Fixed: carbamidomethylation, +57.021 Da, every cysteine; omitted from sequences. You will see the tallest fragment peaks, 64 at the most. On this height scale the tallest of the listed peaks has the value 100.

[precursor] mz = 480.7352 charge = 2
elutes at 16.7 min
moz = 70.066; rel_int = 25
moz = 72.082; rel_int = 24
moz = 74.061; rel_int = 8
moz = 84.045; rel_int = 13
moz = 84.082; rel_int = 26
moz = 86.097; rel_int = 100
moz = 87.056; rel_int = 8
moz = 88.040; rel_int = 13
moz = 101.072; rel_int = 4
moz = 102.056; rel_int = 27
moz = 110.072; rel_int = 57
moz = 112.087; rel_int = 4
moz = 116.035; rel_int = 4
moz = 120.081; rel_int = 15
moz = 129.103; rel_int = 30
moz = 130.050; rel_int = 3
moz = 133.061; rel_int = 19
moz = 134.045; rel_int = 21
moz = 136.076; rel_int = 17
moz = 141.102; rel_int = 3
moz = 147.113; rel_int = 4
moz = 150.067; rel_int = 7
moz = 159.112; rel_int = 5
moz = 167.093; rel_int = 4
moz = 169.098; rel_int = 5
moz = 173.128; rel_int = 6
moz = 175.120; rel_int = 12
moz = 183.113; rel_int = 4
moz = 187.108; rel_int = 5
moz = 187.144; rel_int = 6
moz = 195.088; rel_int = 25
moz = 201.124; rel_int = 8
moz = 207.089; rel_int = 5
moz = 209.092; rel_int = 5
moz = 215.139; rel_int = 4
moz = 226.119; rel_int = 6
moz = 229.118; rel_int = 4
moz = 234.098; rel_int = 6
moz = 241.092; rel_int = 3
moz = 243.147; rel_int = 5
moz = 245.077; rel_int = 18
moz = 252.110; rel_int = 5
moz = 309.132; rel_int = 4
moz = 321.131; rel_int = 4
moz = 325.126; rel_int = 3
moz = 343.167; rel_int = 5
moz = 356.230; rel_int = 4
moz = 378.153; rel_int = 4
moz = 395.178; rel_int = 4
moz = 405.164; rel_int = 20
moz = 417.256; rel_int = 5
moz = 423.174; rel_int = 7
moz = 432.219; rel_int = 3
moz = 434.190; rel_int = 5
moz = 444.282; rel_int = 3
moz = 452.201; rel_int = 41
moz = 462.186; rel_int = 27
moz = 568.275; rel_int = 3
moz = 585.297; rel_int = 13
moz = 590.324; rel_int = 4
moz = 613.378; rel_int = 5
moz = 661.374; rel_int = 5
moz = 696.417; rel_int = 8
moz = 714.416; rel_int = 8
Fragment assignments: y1 +D 134.045 | b2 +NK 243.147 | b3 +L 356.230 | b5 +ND 585.297 | y1-H2O 116.035 | y2-H2O 245.077 | b2-NH3 226.119 | b5-NH3 568.275 | a1 87.056 | E-H2O immonium 84.045 | K-NH3 immonium 84.082 | L/I immonium 86.097 | D immonium 88.040 | E immonium 102.056
Match: NKLNDLED 0.50
Observed mass: 959.456 Da

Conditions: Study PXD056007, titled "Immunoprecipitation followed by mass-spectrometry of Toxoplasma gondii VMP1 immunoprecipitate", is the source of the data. organism=Toxoplasma gondii RH. Recorded for this sample: strain: RH TIR1; material: tachyzoites grown in human foreskin fibroblasts; genotype: VMP1 auxin-inducible degron, HA-tagged; treatment: no auxin (IAA); time: 48 h post-infection; extract: anti-HA immunoprecipitate. Proteolysis: trypsin. Instrument = Q Exactive HF; fragmentation = HCD.